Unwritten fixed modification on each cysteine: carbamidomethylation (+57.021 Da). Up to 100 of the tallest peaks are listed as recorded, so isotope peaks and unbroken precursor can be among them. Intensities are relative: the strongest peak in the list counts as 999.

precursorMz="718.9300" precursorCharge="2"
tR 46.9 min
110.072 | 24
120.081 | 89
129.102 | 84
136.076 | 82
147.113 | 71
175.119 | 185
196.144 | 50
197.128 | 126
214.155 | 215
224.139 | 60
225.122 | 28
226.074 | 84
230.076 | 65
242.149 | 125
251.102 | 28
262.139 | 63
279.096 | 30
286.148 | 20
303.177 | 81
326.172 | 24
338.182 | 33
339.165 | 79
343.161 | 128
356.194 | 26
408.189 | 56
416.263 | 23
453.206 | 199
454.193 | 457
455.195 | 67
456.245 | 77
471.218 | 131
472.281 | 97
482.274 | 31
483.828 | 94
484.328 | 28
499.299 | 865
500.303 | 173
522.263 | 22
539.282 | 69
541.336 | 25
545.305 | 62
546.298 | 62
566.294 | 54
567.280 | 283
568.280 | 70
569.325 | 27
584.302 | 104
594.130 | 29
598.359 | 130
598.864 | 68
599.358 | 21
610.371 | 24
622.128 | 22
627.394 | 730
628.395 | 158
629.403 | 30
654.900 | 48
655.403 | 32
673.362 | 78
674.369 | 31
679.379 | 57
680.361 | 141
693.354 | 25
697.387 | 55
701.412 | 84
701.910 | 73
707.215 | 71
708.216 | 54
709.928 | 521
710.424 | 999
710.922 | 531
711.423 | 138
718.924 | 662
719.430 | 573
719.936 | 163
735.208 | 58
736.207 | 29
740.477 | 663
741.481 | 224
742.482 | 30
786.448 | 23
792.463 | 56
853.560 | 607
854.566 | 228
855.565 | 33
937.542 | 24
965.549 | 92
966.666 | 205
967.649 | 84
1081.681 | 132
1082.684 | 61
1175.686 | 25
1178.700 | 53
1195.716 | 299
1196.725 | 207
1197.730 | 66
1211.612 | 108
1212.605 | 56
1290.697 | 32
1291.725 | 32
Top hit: QLNDLLIKPVQR
Match confidence: very strong
Could also be: n/a
Modifications: none | Elemental formula: C64H113N19O18 | Monoisotopic mass: 1435.8511 Da | Backbone bonds with an ion: 10 of 11 | Organism: Homo sapiens | Observed mass: 1435.845 Da | Residues the ladder does not order: P9-V10
Peaks accounted for:
- y1+, 175.119
- int(PV), 197.128
- a2+, 214.155
- b2-H2O+, 224.139
- b2-NH3+, 225.122
- int(ND), 230.076
- b2+, 242.149
- y2-NH3+, 286.148
- y2+, 303.177
- b3-H2O+, 338.182
- b3-NH3+, 339.165
- int(LND), 343.161
- b3+, 356.194
- b4-H2O+, 453.206
- b4-NH3+, 454.193
- b4-NH3+ iso1, 455.195
- int(LNDL), 456.245
- b4+, 471.218
- y4-NH3+, 482.274
- y8++, 483.828
- y8++ iso1, 484.328
- y4+, 499.299
- y4+ iso1, 500.303
- y9++, 541.336
- b5-H2O+, 566.294
- b5-NH3+, 567.280
- b5-NH3+ iso1, 568.280
- b5+, 584.302
- y10++, 598.359
- y10++ iso1, 598.864
- y5-NH3+, 610.371
- y5+, 627.394
- y5+ iso1, 628.395
- y5+ iso2, 629.403
- y11++, 654.900
- y11++ iso1, 655.403
- b6-H2O+, 679.379
- b6-NH3+, 680.361
- b6+, 697.387
- precursor-H2O++, 709.928
- precursor-NH3++, 710.424
- precursor-NH3++ iso1, 710.922
- precursor-NH3++ iso2, 711.423
- y6+, 740.477
- y6+ iso1, 741.481
- y6+ iso2, 742.482
- b7-H2O+, 792.463
- y7+, 853.560
- y7+ iso1, 854.566
- y7+ iso2, 855.565
- y9+, 1081.681
- y9+ iso1, 1082.684
- y10-NH3+, 1178.700
- y10+, 1195.716
- y10+ iso1, 1196.725
- y10+ iso2, 1197.730

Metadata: This one is from Homo sapiens. Fragmentation type: HCD.